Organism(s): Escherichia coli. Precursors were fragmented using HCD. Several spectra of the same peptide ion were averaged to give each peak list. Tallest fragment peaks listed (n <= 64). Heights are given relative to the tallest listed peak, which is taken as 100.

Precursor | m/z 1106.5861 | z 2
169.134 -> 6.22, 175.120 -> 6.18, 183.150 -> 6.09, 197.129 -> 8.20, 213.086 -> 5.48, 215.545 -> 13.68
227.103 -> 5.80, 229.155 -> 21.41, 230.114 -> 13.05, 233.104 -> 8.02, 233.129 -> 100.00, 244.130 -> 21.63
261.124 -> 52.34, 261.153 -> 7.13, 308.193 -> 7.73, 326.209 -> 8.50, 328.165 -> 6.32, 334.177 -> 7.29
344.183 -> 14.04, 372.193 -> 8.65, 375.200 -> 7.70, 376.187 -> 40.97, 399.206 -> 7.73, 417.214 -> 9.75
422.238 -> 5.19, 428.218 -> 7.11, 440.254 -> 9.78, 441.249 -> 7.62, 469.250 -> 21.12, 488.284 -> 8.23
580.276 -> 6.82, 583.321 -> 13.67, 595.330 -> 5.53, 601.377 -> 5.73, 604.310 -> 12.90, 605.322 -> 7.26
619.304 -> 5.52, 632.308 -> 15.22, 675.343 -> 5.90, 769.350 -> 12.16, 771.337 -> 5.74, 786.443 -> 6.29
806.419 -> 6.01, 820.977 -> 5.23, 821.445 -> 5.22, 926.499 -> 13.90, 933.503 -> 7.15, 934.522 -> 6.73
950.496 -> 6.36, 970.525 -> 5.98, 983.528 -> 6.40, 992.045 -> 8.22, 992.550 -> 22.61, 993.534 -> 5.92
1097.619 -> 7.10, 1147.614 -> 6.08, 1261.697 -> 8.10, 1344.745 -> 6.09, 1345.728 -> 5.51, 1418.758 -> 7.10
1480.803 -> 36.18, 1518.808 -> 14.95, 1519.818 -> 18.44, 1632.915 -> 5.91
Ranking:
1. YPFTAITGVN[+0.9840]TLFNALLNNK | confident
Elemental formula: C103H158N24O30; Theoretical neutral mass: 2211.1576 Da; Bond coverage: 12 of 19; Taxon: Escherichia coli; Order not shown by the fragments: Y1-P2, F3-A5, G8-V9, T11-L12, N14-A15, N19-K20
Peak identities:
233.13,a2+
244.13,y2-NH3+
261.12,b2+
261.15,y2+
375.20,y3+
417.21,internal PFTA
488.28,y4+
580.28,b5+
601.38,y5+
675.34,b6-H2O+
786.44,y7+
933.50,y8+
934.52,y8+ isotope
950.50,b9+
1147.61,y10+
1344.75,y12-NH3+
1345.73,y12-NH3+ isotope
1418.76,y13+
1519.82,y14+
1632.92,y15+